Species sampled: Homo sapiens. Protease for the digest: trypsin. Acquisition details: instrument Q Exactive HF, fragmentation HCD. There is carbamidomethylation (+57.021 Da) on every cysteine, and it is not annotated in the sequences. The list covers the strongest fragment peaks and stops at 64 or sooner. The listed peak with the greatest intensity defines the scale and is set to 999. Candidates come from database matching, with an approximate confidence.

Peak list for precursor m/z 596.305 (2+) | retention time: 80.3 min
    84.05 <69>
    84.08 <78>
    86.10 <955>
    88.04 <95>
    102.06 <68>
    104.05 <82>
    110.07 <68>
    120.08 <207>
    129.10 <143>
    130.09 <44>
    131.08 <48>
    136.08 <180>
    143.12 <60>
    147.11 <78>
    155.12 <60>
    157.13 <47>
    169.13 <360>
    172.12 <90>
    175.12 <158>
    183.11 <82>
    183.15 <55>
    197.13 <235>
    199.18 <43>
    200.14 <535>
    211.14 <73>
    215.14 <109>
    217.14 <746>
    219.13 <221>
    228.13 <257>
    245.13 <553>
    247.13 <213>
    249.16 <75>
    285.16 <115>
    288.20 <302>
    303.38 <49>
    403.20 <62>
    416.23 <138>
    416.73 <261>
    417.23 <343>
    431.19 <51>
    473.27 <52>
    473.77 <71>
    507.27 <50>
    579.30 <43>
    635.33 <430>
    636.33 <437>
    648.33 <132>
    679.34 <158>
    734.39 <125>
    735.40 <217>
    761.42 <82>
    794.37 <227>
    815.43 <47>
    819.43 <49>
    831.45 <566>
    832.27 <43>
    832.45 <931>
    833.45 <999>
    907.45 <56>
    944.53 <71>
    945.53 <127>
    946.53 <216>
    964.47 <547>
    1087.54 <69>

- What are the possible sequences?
  1. NLGIDFEDIR, probability 99%

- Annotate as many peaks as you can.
  immonium E-H2O = 84.05; immonium L/I = 86.10; immonium D = 88.04; immonium E = 102.06; immonium F = 120.08; y1 = 175.12; a2 = 200.14; b2 = 228.13; b3 = 285.16; y2 = 288.20; y5 = 679.34; y6 = 794.37; y7 = 907.45; y8 = 964.47